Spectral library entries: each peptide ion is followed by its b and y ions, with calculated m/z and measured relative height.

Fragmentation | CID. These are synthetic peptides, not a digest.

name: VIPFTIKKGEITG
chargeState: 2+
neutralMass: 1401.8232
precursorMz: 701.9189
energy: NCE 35
x: [1303.76, 1226.75, 1190.68, 1113.67, 1093.63, 984.62, 946.56, 927.60, 845.51, 799.51, 732.43, 671.41, 664.40, 652.38, 613.88, 604.33, 595.84, 558.33, 557.34, 547.32, 476.24, 473.78, 457.28, 423.26, 419.21, 400.26, 310.21, 290.17, 213.16]
int: [1, 1, 5, 1, 1, 1, 3, 1, 2, 1, 2, 1, 1, 2, 1, 2, 100, 5, 1, 1, 1, 1, 1, 1, 1, 1, 1, 1, 1]
annotation: ["y12", "b11", "y11", "b10", "y10", "b9", "y9", "b8", "y8", "b7", "y7", "b6", "b12++", "y12++", "b11++", "y6", "y11++", "b5", "b10++", "y10++", "y5", "y9++", "b4", "y8++", "y4", "b7++", "b3", "y3", "b2"]

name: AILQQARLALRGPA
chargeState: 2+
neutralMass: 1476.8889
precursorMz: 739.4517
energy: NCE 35
x: [1406.86, 1293.78, 1291.80, 1234.77, 1180.69, 1078.67, 1052.63, 965.59, 924.57, 894.55, 853.54, 781.47, 703.93, 697.44, 694.93, 647.39, 646.40, 625.37, 617.89, 590.85, 584.35, 554.33, 526.82, 513.31, 483.30, 462.79, 447.78, 427.27, 426.27, 400.23, 391.24, 349.22, 298.21, 244.13]
int: [1, 1, 1, 1, 1, 24, 2, 18, 3, 8, 2, 13, 68, 25, 21, 11, 20, 5, 100, 6, 19, 3, 5, 13, 2, 3, 1, 3, 3, 9, 1, 1, 3, 4]
annotation: ["y13", "y12", "b12", "b11", "y11", "b10", "y10", "b9", "y9", "b8", "y8", "b7", "y13++", "y7", "b13++", "y12++", "b12++", "b6", "b11++", "y11++", "y6", "b5", "y10++", "y5", "b9++", "y9++", "b8++", "y8++", "b4", "y4", "b7++", "y7++", "b3", "y3"]

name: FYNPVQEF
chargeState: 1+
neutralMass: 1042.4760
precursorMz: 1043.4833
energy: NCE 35
x: [896.41, 878.40, 749.36, 733.35, 621.30, 619.31, 522.26, 522.23, 425.18, 423.19, 311.14, 295.13]
int: [1, 100, 43, 37, 15, 100, 4, 4, 5, 7, 2, 1]
annotation: ["y7", "b7", "b6", "y6", "b5", "y5", "y4", "b4", "b3", "y3", "b2", "y2"]